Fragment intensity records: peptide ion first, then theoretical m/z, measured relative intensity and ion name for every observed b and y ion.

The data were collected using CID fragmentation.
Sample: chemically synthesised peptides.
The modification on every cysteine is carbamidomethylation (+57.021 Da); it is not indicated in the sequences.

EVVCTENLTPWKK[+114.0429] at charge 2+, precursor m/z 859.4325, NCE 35
261.156 40 <y1>, 328.187 20 <b3>, 389.251 110 <y2>, 488.217 10 <b4>, 575.330 40 <y3>,
589.265 10 <b5>, 672.383 1000 <y4>, 695.843 260 <y10++>, 718.308 20 <b6>, 745.377 180 <y11++>,
773.430 350 <y5>, 794.911 100 <y12++>, 832.351 40 <b7>, 886.515 60 <y6>, 945.435 80 <b8>,
1000.557 100 <y7>, 1046.482 180 <b9>, 1129.600 60 <y8>, 1230.648 80 <y9>, 1329.614 30 <b11>,
1390.678 50 <y10>, 1457.709 30 <b12>, 1489.747 10 <y11>

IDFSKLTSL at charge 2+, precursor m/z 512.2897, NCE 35
219.134 130 <y2>, 229.118 400 <b2>, 320.182 30 <y3>, 376.187 80 <b3>, 398.234 90 <y7++>,
433.266 40 <y4>, 446.742 40 <b8++>, 455.748 10 <y8++>, 463.219 50 <b4>, 561.361 100 <y5>,
591.314 40 <b5>, 648.393 240 <y6>, 704.398 50 <b6>, 795.461 1000 <y7>, 805.445 190 <b7>,
892.477 90 <b8>, 910.488 150 <y8>

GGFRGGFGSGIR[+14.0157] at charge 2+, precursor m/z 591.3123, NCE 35
189.135 260 <y1>, 262.119 50 <b3>, 302.219 40 <y2>, 325.685 40 <y6++>, 340.169 10 <b7++>,
359.240 90 <y3>, 368.680 20 <b8++>, 382.706 40 <y8++>, 412.196 20 <b9++>, 418.220 240 <b4>,
440.707 50 <b10++>, 446.272 110 <y4>, 460.757 70 <y9++>, 475.241 50 <b5>, 497.249 80 <b11++>,
503.294 260 <y5>, 532.263 60 <b6>, 534.291 180 <y10++>, 562.802 590 <y11++>, 650.362 130 <y6>,
679.331 80 <b7>, 707.383 230 <y7>, 736.353 90 <b8>, 764.405 1000 <y8>, 823.385 110 <b9>,
880.406 310 <b10>, 920.506 30 <y9>, 993.490 640 <b11>

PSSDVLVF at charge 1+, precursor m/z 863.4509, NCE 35
387.151 240 <b4>, 486.219 210 <b5>, 599.304 530 <b6>, 698.372 1000 <b7>

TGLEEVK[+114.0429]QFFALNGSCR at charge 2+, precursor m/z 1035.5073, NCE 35
335.150 50 <y2>, 401.203 40 <b4>, 422.182 50 <y3>, 479.203 300 <y4>, 500.259 40 <b8++>,
530.246 100 <b5>, 573.793 10 <b9++>, 593.246 700 <y5>, 600.285 20 <y10++>, 629.314 130 <b6>,
682.846 10 <b11++>, 706.330 610 <y6>, 721.354 40 <y11++>, 739.388 20 <b12++>, 770.888 70 <y12++>,
777.367 1000 <y7>, 796.409 20 <b13++>, 824.920 10 <b14++>, 835.409 130 <y13++>, 868.436 40 <b15++>,
871.452 350 <b7>, 899.931 130 <y14++>, 924.436 830 <y8>, 948.451 40 <b16++>, 956.473 110 <y15++>,
984.983 40 <y16++>, 999.511 290 <b8>, 1071.504 670 <y9>, 1146.579 350 <b9>, 1199.563 740 <y10>,
1293.647 480 <b10>, 1364.684 280 <b11>, 1441.700 670 <y11>, 1477.769 450 <b12>, 1540.769 170 <y12>,
1591.812 180 <b13>, 1648.833 30 <b14>, 1669.812 60 <y13>, 1735.865 40 <b15>, 1895.896 30 <b16>